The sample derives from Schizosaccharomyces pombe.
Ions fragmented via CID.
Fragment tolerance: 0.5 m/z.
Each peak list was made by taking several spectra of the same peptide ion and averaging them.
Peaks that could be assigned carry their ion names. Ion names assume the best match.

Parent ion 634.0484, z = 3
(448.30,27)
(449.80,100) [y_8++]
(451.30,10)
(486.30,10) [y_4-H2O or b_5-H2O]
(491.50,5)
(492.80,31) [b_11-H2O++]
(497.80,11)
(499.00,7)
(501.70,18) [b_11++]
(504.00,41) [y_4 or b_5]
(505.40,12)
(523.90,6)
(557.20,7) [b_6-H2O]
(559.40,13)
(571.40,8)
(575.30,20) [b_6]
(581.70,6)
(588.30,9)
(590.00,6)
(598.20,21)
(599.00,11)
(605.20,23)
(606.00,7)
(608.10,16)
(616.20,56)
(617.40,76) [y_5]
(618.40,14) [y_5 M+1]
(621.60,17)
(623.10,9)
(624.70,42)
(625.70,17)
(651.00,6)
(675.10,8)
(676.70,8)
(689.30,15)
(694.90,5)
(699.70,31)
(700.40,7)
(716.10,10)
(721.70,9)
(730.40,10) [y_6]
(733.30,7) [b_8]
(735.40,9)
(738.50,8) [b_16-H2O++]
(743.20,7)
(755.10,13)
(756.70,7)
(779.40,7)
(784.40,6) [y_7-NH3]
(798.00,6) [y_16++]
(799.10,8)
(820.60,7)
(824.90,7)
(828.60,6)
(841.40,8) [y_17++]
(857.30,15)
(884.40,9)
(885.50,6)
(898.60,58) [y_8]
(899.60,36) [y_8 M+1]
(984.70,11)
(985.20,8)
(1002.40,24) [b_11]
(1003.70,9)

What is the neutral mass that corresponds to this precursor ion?
1899.123 Da [(m/z − 1.00728) × 3].

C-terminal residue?
It is lysine (K).

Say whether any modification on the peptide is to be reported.
No, none.

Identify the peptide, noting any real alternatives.
AFSVVASALGVPALLPFLK
Match confidence: confident, 99%

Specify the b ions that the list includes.
b6, b8 and b11.

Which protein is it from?
U2 snRNP component prp10 (prp10, Q10178), residues 532 to 550.